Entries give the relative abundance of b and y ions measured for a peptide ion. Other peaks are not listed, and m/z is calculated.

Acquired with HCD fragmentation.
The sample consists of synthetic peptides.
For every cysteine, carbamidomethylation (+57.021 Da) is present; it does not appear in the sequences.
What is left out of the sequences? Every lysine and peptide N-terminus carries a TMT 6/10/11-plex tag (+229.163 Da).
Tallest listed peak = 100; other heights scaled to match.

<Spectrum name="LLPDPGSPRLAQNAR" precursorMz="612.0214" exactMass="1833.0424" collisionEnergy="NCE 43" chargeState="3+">
<mzs>175.119 246.156 343.254 360.199 456.338 463.270 488.258 506.786 535.297 553.391 559.295 583.823 668.418 672.379 909.524</mzs>
<intensities>28 4 69 3 45 8 4 2 2 1 10 100 34 10 4</intensities>
<assignment>"y1+" "y2+" "b1+" "y3+" "b2+" "y8++" "y4+" "y9++" "y10++" "b3+" "y5+" "y11++" "b4+" "y6+" "b7+"</assignment>
</Spectrum>

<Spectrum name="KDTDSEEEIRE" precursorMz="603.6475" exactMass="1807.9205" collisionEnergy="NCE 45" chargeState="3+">
<mzs>148.060 294.218 304.162 351.731 402.255 417.246 459.768 503.284 546.288 567.806 587.428 632.327 675.331 696.848 753.390 804.373 891.405 918.530 1006.432 1107.480 1134.604 1222.507</mzs>
<intensities>7 8 14 94 8 90 100 32 28 74 3 76 24 47 7 5 44 3 6 19 3 6</intensities>
<assignment>"y1+" "b1++" "y2+" "b2++" "b3++" "y3+" "b4++" "b5++" "y4+" "b6++" "b1+" "b7++" "y5+" "b8++" "b9++" "y6+" "y7+" "b4+" "y8+" "y9+" "b6+" "y10+"</assignment>
</Spectrum>

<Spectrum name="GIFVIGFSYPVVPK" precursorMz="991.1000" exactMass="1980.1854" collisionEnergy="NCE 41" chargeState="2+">
<mzs>287.192 376.276 400.276 473.328 547.344 572.397 646.413 759.497 768.518 816.518 963.586 1050.619 1213.682</mzs>
<intensities>23 19 37 100 68 11 55 22 8 23 10 11 3</intensities>
<assignment>"b1+" "y1+" "b2+" "y2+" "b3+" "y3+" "b4+" "b5+" "y5+" "b6+" "b7+" "b8+" "b9+"</assignment>
</Spectrum>

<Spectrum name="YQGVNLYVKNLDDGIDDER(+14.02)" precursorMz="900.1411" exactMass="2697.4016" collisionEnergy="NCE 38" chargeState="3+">
<mzs>189.135 318.177 393.234 433.204 521.292 548.231 578.314 677.382 718.337 762.453 766.891 791.425 819.474 833.364 897.957 904.509 933.530 948.391 954.499 991.043 1011.521 1019.554 1061.475 1067.572 1133.610 1153.595 1166.641 1175.517 1255.644 1631.844</mzs>
<intensities>25 100 17 19 10 2 8 7 27 6 15 13 4 11 4 8 5 3 4 7 9 1 2 5 1 4 3 2 9 4</intensities>
<assignment>"y1+" "y2+" "b1+" "y3+" "b2+" "y4+" "b3+" "b4+" "y6+" "b9++" "y11++" "b5+" "b10++" "y7+" "y13++" "b6+" "b12++" "y8+" "y14++" "b13++" "y15++" "b14++" "y9+" "b7+" "b16++" "y18++" "b8+" "y10+" "b18++" "y12+"</assignment>
</Spectrum>

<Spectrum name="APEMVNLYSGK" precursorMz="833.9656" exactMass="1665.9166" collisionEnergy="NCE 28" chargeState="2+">
<mzs>301.207 376.276 433.297 520.329 527.303 658.343 683.393 683.866 757.412 796.477 871.455 910.520 984.539 1009.588 1140.628 1147.602 1234.634 1269.671 1291.655 1366.724</mzs>
<intensities>100 8 14 27 16 14 30 32 19 14 11 27 14 11 11 8 5 3 3 70</intensities>
<assignment>"b1+" "y1+" "y2+" "y3+" "b3+" "b4+" "y4+" "y10++" "b5+" "y5+" "b6+" "y6+" "b7+" "y7+" "y8+" "b8+" "b9+" "y9+" "b10+" "y10+"</assignment>
</Spectrum>

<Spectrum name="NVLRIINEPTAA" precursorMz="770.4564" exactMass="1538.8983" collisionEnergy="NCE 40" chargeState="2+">
<mzs>161.092 262.140 359.193 469.821 488.235 526.843 556.366 591.364 639.890 690.414 712.467 725.933 825.551 938.635 984.547 1052.678 1181.720 1196.700</mzs>
<intensities>25 20 54 14 1 71 44 100 70 37 23 9 6 9 4 20 28 5</intensities>
<assignment>"y2+" "y3+" "y4+" "b6++" "y5+" "b7++" "b3+" "b8++" "b9++" "b10++" "b4+" "b11++" "b5+" "b6+" "y9+" "b7+" "b8+" "y11+"</assignment>
</Spectrum>